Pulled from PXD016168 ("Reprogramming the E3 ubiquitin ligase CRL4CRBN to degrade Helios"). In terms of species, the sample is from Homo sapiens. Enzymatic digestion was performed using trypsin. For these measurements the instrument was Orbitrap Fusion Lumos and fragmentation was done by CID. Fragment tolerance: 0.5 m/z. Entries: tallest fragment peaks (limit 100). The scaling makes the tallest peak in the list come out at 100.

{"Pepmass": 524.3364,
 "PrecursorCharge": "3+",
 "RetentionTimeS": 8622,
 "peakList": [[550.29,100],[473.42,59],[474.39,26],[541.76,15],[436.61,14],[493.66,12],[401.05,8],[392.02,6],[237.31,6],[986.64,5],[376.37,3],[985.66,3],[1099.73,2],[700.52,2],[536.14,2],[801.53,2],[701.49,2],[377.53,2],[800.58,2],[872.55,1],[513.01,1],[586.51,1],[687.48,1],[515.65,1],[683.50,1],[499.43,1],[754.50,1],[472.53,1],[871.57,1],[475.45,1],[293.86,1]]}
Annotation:
376.37	y1
473.42	y2
237.31	y2++
586.51	y3
700.52	y4
499.43	b3
687.48	b5
800.58	b6
401.05	b6++
871.57	b7
436.61	b7++
985.66	b8
493.66	b8++
550.29	b9++
392.02	b6-H2O++
474.39	y2 13C
Possible sequences:
1. [TMT6plex]-VGLTSIANLPK[TMT6plex], confident
Monoisotopic mass: 1569.9860 Da
Error: +0.9 ppm
Explained intensity: 86%
Bonds covered: 7 of 10
Protein match: Acidic leucine-rich nuclear phosphoprotein 32 family member A (ANP32A, P39687)
Location: 52-62
Protein's organism: Homo sapiens
Termini: one end was not made by the enzyme